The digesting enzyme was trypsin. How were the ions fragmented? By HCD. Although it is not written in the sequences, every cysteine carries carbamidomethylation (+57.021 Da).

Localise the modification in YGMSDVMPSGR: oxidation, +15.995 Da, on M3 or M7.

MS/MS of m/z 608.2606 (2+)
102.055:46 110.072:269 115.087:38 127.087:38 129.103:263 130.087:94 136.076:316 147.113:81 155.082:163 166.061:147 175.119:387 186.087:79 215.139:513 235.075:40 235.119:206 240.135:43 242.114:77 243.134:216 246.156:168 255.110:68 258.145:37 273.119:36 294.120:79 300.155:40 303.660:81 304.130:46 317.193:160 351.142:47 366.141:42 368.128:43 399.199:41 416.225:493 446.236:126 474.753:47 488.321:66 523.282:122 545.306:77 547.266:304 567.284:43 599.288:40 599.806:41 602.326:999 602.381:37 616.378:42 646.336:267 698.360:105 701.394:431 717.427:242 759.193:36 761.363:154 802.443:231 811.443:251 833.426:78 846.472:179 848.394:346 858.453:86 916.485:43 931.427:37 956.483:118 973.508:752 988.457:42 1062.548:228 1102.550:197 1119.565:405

site: M3 | peptide: YGM[Oxidation]SDVMPSGR. The evidence from y5 at 547.266, y6 at 646.336 and y8 at 848.394 fits M3 and not M7.

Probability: 0.99
What each peak is: y1 = 175.119, y4 = 416.225, y5 = 547.266, y6 = 646.336, y7 = 761.363, y8 = 848.394, b3 = 368.128, y4-NH3 = 399.199, y9-CH4SO = 931.427, y10-CH4SO = 988.457, b3-CH4SO = 304.130, internal-PSG = 242.114, Imm-Y = 136.076
Another precursor seems to contribute: LEGNTVGVEAAR [z=2] - b2 = 243.134, y2 = 246.156, b3 = 300.155, y3 = 317.193, y4 = 446.236, y5 = 545.306, y6 = 602.326, y7 = 701.394, y8 = 802.443, y9 = 916.485, y10 = 973.508, y11 = 1102.550